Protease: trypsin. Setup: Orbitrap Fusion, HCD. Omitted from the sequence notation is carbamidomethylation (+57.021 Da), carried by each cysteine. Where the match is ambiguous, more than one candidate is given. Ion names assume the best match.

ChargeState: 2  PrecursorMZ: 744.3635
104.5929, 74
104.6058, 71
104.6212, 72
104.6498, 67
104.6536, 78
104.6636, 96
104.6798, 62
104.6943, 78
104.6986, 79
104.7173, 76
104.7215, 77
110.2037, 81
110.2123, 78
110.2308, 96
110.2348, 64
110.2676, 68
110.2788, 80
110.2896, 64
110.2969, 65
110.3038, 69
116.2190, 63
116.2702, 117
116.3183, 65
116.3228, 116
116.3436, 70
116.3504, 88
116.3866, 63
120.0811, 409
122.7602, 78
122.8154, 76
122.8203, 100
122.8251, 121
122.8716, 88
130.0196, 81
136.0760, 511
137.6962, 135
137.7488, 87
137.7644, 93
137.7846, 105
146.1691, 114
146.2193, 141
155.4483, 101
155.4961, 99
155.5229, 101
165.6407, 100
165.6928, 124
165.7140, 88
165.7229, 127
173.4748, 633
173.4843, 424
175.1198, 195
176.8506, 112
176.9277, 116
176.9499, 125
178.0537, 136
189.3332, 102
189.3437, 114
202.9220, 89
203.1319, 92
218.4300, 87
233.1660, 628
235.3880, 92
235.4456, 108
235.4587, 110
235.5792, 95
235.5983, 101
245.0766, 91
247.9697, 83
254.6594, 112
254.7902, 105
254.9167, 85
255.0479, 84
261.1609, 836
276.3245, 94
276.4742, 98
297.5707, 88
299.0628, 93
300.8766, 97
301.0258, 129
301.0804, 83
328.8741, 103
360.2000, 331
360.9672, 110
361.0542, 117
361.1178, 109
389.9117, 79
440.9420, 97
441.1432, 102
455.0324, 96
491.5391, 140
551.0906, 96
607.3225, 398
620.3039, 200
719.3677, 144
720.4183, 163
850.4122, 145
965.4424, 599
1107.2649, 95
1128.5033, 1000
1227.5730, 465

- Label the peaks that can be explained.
  120.0811 is Imm-F | 136.0760 is Imm-Y | 175.1198 is y1+ | 233.1660 is a2+ | 261.1609 is b2+ | 620.3039 is y5+ | 719.3677 is y6+ | 850.4122 is y7+ | 965.4424 is y8+ | 1128.5033 is y9+ | 1227.5730 is y10+

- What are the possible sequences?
  IFVYDMVTQSER
ID confidence: almost certain, 99%
Competing matches: none in contention